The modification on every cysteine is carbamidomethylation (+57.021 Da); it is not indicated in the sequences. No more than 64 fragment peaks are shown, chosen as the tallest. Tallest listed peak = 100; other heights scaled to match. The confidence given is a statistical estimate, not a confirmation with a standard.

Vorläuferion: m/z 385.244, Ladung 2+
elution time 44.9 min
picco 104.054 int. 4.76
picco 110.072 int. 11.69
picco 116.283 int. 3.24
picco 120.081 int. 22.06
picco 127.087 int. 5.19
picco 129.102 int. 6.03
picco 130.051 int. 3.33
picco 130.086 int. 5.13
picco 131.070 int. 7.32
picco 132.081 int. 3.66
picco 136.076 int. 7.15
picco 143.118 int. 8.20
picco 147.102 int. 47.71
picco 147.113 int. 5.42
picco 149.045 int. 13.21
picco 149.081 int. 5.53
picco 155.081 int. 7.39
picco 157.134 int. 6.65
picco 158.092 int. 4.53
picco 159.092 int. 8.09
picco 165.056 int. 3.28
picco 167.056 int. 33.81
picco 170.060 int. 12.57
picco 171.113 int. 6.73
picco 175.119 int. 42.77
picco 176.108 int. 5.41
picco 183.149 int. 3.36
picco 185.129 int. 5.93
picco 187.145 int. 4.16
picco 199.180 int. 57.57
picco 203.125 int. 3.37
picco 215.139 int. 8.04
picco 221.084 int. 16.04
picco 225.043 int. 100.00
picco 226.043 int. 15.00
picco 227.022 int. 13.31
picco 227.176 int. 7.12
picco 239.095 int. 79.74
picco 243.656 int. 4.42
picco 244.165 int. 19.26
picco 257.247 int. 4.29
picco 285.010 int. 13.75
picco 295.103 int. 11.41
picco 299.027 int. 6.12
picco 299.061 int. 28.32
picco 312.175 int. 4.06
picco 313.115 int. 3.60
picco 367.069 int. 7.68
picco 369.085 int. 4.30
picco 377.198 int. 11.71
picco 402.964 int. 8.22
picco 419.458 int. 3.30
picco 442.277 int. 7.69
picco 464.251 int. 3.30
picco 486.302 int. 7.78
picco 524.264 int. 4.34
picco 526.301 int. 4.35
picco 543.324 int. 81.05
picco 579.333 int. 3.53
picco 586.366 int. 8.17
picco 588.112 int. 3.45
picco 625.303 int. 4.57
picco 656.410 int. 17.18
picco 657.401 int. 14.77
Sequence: LLPTPTK, probability 50%; alternatively ILGLEPK, probability 5%
Neutral mass: 768.473 Da
Annotation, taking the likeliest candidate: 129.102 y1-H2O, 130.086 y1-NH3, 147.113 y1, 199.180 a2, 227.176 b2, 543.324 y5, 656.410 y6

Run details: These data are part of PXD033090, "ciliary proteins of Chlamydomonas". Biological source: Chlamydomonas reinhardtii. Conditions of this sample: strain: 21gr (CC-1690, mt+); genotype: wild type; material: cilia. For digestion, trypsin was used. The mass spectrometer used was Q Exactive HF, with HCD as the fragmentation method.